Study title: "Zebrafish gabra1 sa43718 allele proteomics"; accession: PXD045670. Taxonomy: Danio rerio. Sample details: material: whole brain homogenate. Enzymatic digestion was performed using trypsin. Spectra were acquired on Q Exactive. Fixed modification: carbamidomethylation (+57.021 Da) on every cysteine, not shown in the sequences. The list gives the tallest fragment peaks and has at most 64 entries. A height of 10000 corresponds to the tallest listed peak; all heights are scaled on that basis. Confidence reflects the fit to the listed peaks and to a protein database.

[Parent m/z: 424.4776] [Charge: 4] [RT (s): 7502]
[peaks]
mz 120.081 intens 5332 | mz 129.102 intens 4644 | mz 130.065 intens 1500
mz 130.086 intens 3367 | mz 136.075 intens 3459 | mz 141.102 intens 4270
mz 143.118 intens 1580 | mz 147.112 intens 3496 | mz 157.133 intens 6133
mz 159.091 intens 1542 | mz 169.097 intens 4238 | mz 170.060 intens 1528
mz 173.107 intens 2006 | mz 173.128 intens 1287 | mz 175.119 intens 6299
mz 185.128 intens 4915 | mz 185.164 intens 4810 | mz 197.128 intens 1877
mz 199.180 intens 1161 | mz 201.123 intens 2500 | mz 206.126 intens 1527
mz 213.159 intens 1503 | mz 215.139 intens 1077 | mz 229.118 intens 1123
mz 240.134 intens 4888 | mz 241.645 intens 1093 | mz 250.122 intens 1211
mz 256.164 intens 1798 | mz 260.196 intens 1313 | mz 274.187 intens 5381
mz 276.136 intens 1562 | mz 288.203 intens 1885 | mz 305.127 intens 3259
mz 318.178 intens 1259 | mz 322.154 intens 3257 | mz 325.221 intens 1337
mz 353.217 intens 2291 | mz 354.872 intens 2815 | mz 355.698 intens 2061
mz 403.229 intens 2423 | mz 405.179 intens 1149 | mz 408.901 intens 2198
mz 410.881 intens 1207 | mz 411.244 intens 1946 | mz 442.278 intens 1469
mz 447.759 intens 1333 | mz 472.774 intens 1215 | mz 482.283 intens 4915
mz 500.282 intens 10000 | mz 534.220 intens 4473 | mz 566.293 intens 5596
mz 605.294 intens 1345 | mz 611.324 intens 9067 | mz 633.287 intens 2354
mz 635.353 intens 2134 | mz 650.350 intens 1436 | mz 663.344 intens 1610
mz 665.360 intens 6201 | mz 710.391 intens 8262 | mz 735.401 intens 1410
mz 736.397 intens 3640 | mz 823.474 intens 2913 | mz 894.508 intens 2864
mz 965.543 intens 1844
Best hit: M(ox)KEEVPAALVEAHVR
Estimated probability: 0.99
Elemental formula: C73H123N21O23S
Share of listed intensity explained: 38%
Bond coverage: 13 of 14
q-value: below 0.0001
Protein match: SWI/SNF complex subunit SMARCC2 (smarcc2, A0A8M9Q5E9)
Location: 700-714
Protein's organism: Danio rerio
Measured neutral mass: 1693.881 Da
Stretches of unproven order: M1-K2
Explained peaks:
175.119: y1
206.126: y3^2+
240.134: internal PAA
241.645: y4^2+
256.164: internal AAL
274.187: y2
276.136: b2
353.217: internal PAAL
354.872: y10^3+
355.698: y6^2+
405.179: b3
411.244: y3
447.759: y8^2+
482.283: y4
534.220: b4
605.294: a5
611.324: y5
633.287: b5
710.391: y6
823.474: y7
894.508: y8
965.543: y9